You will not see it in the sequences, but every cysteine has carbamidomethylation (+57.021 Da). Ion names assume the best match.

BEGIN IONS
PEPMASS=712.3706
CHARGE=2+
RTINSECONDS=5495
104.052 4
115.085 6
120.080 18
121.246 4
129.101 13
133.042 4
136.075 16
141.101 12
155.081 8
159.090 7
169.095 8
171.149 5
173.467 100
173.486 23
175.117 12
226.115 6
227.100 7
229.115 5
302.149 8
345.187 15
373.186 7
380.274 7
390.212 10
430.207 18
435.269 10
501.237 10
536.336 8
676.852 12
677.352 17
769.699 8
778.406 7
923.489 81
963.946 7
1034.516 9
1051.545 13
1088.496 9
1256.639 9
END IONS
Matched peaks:
| m/z | ion |
|---|---|
| 175.12 | y1+ |
| 435.27 | y3+ |
| 923.49 | y7+ |
| 1051.55 | y8+ |
| 676.85 | y11++ |
| 169.10 | b2+ |
| 226.12 | b3+ |
| 373.19 | b4+ |
| 501.24 | b5+ |
| 1034.52 | y8-NH3+ |
| 141.10 | a2+ |
| 345.19 | a4+ |
| 155.08 | internal PG |
| 229.12 | internal LD |
| 302.15 | internal PGF |
| 430.21 | internal PGFQ |
| 120.08 | immonium F |
| 136.08 | immonium Y |
| 677.35 | y11++ 13C |
Candidate peptides:
- APGFQPYLDFLR - 0.99
Molecular formula: C69H98N16O17 | Calculated mass: 1422.7296 Da | Mass error: -2.1 ppm | Cleavages seen: 7 of 11 | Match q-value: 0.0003 | Neutral mass: 1422.727 Da | Order not fixed by the main ion series: P6-D9, F10-L11

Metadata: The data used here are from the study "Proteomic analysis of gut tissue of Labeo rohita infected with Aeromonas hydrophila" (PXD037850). This one is from Labeo rohita. Proteomic comparison of intestine tissue of Labeo rohita (rohu) infected with Aeromonas hydrophila versus PBS-injected controls, sampled 48 hours after challenge. Label-free discovery proteomics on four pooled samples per group, with targeted SRM validation. Sample conditions: material: intestine tissue; treatment: vehicle (PBS injection); time: 48 hours post infection. Digested with trypsin. Spectra were recorded on Orbitrap Fusion using HCD fragmentation.